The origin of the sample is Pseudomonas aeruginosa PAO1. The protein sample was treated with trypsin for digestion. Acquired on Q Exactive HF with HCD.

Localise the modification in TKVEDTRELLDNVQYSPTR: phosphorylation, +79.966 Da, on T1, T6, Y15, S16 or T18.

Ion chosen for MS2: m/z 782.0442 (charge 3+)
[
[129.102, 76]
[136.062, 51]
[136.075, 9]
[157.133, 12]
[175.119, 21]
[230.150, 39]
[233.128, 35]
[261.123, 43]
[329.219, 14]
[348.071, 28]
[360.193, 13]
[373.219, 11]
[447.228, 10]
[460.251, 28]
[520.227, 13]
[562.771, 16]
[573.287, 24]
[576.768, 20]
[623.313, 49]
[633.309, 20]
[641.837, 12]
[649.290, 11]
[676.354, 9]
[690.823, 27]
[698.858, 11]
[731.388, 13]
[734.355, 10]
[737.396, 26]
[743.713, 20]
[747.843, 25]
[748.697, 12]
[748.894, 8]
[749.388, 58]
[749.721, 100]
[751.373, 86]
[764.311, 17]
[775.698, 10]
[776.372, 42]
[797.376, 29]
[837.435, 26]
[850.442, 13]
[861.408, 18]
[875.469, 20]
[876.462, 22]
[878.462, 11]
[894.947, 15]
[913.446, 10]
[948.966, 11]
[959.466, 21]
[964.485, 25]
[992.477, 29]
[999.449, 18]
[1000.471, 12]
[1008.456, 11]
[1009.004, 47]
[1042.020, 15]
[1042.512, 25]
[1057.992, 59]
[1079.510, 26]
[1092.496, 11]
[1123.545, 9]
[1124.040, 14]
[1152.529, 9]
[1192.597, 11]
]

Putting the modification on T6 matches b2 at 230.150, b5 at 573.287 and y17^2 at 1057.992; putting it on T1 does not. The evidence from y5 at 623.313, y6 at 751.373 and b13^2 at 797.376 fits T6 and not Y15. Judged by y5 at 623.313, y6 at 751.373 and b13^2 at 797.376, the fit is to T6 and not to S16. Modified at T6: TKVEDT(ph)RELLDNVQYSPTR.

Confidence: 99%
What each peak is: imm. Y (136.075), y1 (175.119), b2 (230.150), b3 (329.219), y3 (373.219), y4 (460.251), b8^2 (520.227), b5 (573.287), b9^2 (576.768), y5 (623.313), b10^2 (633.309), b11-H3PO4^2 (641.837), b11^2 (690.823), b12-H3PO4^2 (698.858), b12^2 (747.843), precursor-H3PO4^3 (749.388), precursor-H3PO4^3 13C (749.721), y6 (751.373), precursor-NH3^3 (776.372), b13^2 (797.376), y14-H3PO4^2 (837.435), y7 (850.442), b14^2 (861.408), y15-H3PO4^2 (894.947), y16-H3PO4^2 (959.466), y8 (964.485), y16-H2O^2 (999.449), y16^2 (1008.456), y17-H3PO4^2 (1009.004), y17^2 (1057.992), y9 (1079.510), b9 (1152.529), y10 (1192.597)